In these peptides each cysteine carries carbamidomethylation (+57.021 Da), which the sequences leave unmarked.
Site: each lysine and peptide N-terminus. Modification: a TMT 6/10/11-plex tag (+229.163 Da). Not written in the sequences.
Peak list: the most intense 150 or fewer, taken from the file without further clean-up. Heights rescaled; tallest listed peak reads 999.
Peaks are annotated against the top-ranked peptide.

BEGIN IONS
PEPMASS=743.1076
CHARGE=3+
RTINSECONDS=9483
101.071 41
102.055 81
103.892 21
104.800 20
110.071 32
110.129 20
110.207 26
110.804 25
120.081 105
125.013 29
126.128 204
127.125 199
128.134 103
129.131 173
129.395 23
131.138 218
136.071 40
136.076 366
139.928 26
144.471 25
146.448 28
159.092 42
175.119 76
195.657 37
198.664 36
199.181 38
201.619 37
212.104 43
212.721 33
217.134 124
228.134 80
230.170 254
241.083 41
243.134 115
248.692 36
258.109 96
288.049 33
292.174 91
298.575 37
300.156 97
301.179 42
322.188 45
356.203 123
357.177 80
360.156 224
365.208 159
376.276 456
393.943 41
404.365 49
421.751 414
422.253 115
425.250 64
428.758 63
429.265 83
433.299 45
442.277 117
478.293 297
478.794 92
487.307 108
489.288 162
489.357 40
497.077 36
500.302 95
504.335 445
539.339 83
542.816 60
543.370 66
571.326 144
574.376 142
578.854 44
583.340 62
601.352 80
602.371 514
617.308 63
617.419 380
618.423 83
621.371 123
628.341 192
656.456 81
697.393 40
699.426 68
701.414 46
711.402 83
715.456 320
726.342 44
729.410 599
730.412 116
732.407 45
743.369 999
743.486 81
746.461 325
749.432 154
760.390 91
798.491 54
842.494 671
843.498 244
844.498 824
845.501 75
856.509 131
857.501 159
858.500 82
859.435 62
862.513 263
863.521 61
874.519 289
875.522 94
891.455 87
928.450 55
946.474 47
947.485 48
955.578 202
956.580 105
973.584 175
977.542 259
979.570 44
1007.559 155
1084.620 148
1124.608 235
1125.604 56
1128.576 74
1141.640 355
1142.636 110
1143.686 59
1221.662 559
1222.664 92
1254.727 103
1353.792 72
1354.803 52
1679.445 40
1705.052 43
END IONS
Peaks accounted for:
| m/z | ion |
|---|---|
| 101.071 | Imm-Q |
| 102.055 | Imm-E |
| 126.128 | reporter ion |
| 127.125 | reporter ion |
| 128.134 | reporter ion |
| 129.131 | reporter ion |
| 131.138 | reporter ion |
| 230.170 | tag ion |
| 300.156 | internal LEG |
| 357.177 | internal VQE |
| 376.276 | y1+ |
| 428.758 | y5-H2O++ |
| 429.265 | b2+ |
| 478.293 | y6-H2O++ |
| 478.794 | y6-H2O++ isotope |
| 500.302 | b3+ |
| 504.335 | y2+ |
| 583.340 | b4-H2O+ |
| 601.352 | b4+ |
| 617.419 | y3+ |
| 618.423 | y3+ isotope |
| 701.414 | a5+ |
| 711.402 | b5-H2O+ |
| 729.410 | b5+ |
| 730.412 | b5+ isotope |
| 746.461 | y4+ |
| 842.494 | b6+ |
| 843.498 | b6+ isotope |
| 856.509 | y5-H2O+ |
| 857.501 | y5-NH3+ |
| 858.500 | y5-NH3+ isotope |
| 874.519 | y5+ |
| 875.522 | y5+ isotope |
| 955.578 | b7+ |
| 956.580 | b7+ isotope |
| 973.584 | y6+ |
| 1084.620 | b8+ |
| 1124.608 | b9-NH3+ |
| 1125.604 | b9-NH3+ isotope |
| 1141.640 | b9+ |
| 1142.636 | b9+ isotope |
| 1143.686 | y8+ |
| 1254.727 | b10+ |
| 1353.792 | b11+ |
| 1354.803 | b11+ isotope |
Hits: {"AQATQLLEGLVQELQK": "almost certain"}
Theoretical neutral mass: 2226.2989 Da
Precursor mass error: +0.9 ppm
Intensity explained: 45%
Taxon: Felis catus
Measured neutral mass: 2226.301 Da
Residues whose order the peaks leave open: A1-Q2

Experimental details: The sample was sourced from Felis catus. Conditions of this sample: material: kidney medulla. Proteolysis was carried out with trypsin. The instrument used was Orbitrap Fusion Lumos.